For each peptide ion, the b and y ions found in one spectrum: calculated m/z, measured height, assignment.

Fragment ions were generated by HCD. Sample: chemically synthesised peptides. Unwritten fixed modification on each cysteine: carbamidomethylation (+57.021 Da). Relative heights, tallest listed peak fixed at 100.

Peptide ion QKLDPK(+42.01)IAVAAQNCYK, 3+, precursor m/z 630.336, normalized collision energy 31
147.113; 20 (y_1) | 310.176; 4 (y_2) | 376.719; 41 (b_6++) | 433.261; 34 (b_7++) |
468.779; 31 (b_8++) | 470.207; 15 (y_3) | 485.272; 15 (b_4) | 518.313; 6 (b_9++) |
582.325; 14 (b_5) | 584.250; 30 (y_4) | 712.308; 24 (y_5) | 752.430; 33 (b_6) |
783.345; 74 (y_6) | 854.383; 100 (y_7) | 865.514; 14 (b_7) | 936.551; 22 (b_8) |
953.451; 50 (y_8) | 1024.488; 45 (y_9) | 1137.572; 13 (y_10)

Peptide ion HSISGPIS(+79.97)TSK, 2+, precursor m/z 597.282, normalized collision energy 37
147.113; 44 (y_1) | 225.098; 100 (b_2) | 234.145; 24 (y_2) | 338.182; 11 (b_3) |
425.214; 8 (b_4) | 482.236; 18 (b_5)

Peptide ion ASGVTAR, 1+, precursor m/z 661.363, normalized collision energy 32
175.119; 100 (y_1) | 216.098; 11 (b_3) | 246.156; 15 (y_2) | 315.166; 28 (b_4) |
347.204; 6 (y_3) | 416.214; 24 (b_5) | 487.251; 13 (b_6) | 503.294; 10 (y_5)

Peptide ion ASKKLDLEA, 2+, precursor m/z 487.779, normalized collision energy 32
159.076; 52 (b_2) | 219.098; 29 (y_2) | 287.171; 12 (b_3) | 322.192; 26 (b_6++) |
378.734; 29 (b_7++) | 408.745; 14 (y_7++) | 415.266; 21 (b_4) | 443.256; 88 (b_8++) |
452.261; 79 (y_8++) | 528.350; 48 (b_5) | 643.377; 100 (b_6) | 688.388; 43 (y_6) |
756.461; 90 (b_7) | 816.483; 43 (y_7) | 885.504; 29 (b_8) | 903.515; 19 (y_8)

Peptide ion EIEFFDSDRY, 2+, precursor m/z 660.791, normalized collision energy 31
182.081; 2 (y_1) | 243.134; 35 (b_2) | 338.182; 20 (y_2) | 372.177; 19 (b_3) |
401.672; 5 (y_6++) | 453.209; 6 (y_3) | 475.206; 4 (y_7++) | 519.245; 2 (b_4) |
540.241; 52 (y_4) | 655.268; 91 (y_5) | 666.313; 1 (b_5) | 802.337; 100 (y_6) |
949.405; 69 (y_7) | 1078.448; 67 (y_8) | 1191.532; 1 (y_9)

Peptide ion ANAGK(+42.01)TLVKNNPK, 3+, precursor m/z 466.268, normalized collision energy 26
147.113; 2 (y_1) | 186.087; 27 (b_2) | 244.166; 5 (y_2) | 257.124; 4 (b_3) |
300.677; 1 (y_5++) | 406.753; 2 (y_7++) | 457.277; 10 (y_8++) | 472.251; 3 (y_4) |
542.330; 25 (y_9++) | 570.840; 61 (y_10++) | 600.346; 7 (y_5) | 606.359; 100 (y_11++) |
663.380; 19 (y_12++) | 699.415; 6 (y_6) | 812.499; 5 (y_7) | 913.547; 8 (y_8)